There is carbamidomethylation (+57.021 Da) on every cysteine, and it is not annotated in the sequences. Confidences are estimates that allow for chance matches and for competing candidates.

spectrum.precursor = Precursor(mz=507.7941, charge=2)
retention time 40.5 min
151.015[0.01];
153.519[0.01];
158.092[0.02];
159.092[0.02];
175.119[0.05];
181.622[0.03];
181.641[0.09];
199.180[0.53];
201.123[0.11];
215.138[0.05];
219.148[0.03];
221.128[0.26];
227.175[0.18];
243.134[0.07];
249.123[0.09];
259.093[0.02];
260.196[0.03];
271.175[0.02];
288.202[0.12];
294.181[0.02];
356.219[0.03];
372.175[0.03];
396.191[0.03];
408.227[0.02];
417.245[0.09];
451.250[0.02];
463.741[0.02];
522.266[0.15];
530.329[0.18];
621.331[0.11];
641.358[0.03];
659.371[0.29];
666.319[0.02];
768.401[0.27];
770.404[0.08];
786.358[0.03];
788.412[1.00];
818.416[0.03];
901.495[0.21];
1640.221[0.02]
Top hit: LLEEIELR
Certainty: 0.99
PTMs: none | Molecular formula: C45H79N11O15 | Theoretical neutral mass: 1013.5757 Da | Error: -2.0 ppm | Explained intensity: 68% | Bond coverage: 7 of 7 | Measured neutral mass: 1013.574 Da | Order not shown by the fragments: none
Fragment assignments: y1-NH3 (158.09); y1 (175.12); a2 (199.18); int. LE-CO (215.14); b2 (227.18); int. LE (243.13); int. EE (259.09); y2-NH3 (271.18); y2 (288.20); b3 (356.22); int. LEE (372.18); y3 (417.25); y7(2+) (451.25); y4 (530.33); y5-H2O (641.36); y5 (659.37); y6-H2O (770.40); y6 (788.41); y7 (901.50)

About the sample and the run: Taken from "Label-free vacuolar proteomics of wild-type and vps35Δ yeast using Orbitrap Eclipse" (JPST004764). This one is from Saccharomyces cerevisiae. Experimental condition: strain: BY4741; material: isolated vacuoles; genotype: vps35 deletion; time: stationary phase. The protease used was trypsin. Spectra from Orbitrap Eclipse, fragmentation method HCD.